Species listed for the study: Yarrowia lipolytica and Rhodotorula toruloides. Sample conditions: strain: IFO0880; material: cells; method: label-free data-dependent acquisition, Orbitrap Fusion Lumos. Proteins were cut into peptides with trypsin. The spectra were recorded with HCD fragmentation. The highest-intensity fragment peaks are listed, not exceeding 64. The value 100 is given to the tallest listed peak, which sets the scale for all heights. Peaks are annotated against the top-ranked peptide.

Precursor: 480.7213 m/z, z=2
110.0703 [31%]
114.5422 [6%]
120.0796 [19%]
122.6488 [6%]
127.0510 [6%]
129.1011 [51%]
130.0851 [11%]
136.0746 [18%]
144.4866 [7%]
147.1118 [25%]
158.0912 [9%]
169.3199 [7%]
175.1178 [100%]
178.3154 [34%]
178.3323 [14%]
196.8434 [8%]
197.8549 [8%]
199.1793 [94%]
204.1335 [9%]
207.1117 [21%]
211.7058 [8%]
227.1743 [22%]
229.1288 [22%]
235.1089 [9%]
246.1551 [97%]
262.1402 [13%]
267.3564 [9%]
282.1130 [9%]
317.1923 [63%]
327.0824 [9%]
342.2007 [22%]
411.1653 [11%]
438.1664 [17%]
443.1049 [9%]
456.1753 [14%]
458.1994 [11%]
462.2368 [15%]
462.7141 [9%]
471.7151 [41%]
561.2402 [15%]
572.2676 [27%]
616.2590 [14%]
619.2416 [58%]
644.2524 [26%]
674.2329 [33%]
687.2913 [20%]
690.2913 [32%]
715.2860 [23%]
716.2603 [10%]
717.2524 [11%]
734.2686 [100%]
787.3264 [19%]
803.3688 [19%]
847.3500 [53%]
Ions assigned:
136.0746,imm Y
158.0912,y1-NH3
175.1178,y1
199.1793,a2
227.1743,b2
229.1288,y2-NH3
246.1551,y2
317.1923,y3
342.2007,b3
438.1664,y4-H2O
456.1753,y4
471.7151,prec-H2O^2+
619.2416,y5
644.2524,b5
687.2913,a6
715.2860,b6
716.2603,y6-H2O
734.2686,y6
847.3500,y7
Possible identities:
#1 LLDYDAAR with an aluminium ion in place of three protons (+23.958 Da) (unlocalised)	very likely